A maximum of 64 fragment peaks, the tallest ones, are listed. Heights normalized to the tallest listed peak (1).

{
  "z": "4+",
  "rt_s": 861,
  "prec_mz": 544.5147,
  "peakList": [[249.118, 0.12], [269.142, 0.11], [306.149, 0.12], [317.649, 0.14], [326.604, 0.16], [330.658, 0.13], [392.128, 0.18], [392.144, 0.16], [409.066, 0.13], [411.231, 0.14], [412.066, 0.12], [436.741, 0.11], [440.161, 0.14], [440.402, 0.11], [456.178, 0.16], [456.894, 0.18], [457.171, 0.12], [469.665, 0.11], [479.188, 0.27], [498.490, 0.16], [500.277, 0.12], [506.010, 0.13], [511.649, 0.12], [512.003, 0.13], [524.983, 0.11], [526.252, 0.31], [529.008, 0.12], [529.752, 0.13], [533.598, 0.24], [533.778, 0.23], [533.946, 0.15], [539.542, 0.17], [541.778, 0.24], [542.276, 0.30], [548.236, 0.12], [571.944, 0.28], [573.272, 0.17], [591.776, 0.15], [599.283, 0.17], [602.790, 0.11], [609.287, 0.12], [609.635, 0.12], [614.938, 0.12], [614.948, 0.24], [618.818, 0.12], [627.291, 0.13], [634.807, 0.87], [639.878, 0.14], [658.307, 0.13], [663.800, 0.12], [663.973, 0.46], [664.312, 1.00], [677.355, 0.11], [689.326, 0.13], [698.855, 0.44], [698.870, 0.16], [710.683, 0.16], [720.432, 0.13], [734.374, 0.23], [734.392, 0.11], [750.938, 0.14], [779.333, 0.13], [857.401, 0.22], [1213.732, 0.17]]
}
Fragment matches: 392.144 internal FED; 533.598 y13+++; 541.778 y8++; 542.276 y8++ isotope; 571.944 y14+++; 599.283 y9++; 602.790 b11-NH3++; 614.948 y15+++; 634.807 y10++; 663.973 y16+++; 664.312 y16+++ isotope; 698.855 y11++; 734.374 y12++; 779.333 b7; 857.401 y14++
Proposed sequence: GKFEDMAKADKARYEREM
Conf.: almost certain
Modified residues: none
Formula: C92H147N27O30S2
Matched intensity: 42%
Bonds covered: 9 of 17
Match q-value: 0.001
Protein: High mobility group protein B1 (Hmgb1, P63158)
Organism: Mus musculus

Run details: Taxonomy: Mus musculus. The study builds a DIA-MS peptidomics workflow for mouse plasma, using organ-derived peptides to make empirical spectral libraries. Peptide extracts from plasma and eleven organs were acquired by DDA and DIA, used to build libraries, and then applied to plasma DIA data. Sample conditions: material: plasma; extract: endogenous peptide extract. These peptides were analyzed without prior protease digestion. The peptides were measured on timsTOF HT.